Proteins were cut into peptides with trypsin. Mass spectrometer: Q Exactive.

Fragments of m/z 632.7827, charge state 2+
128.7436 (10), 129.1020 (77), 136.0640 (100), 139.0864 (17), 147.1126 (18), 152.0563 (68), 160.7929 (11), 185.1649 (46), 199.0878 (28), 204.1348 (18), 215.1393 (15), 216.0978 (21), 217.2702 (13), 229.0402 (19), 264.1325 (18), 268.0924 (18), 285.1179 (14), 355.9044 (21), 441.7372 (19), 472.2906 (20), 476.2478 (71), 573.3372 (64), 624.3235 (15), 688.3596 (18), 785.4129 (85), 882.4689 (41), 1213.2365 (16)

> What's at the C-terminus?
R, that is, arginine.

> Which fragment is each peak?
472.2906 = y4+, 573.3372 = y5+ +T, 688.3596 = y6+ +D, 785.4129 = y7+ +P, 882.4689 = y8+ +P, 441.7372 = y8++, 216.0978 = b2+ +SQ, 476.2478 = y9-H3PO4++, 285.1179 = b3-H3PO4+

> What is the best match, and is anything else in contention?
SQS(ph)PPDTPSLR
Chance of being right: 99%
Runners-up: n/a

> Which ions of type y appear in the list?
y4, y5, y6, y7 and y8.

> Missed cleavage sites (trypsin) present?
None present.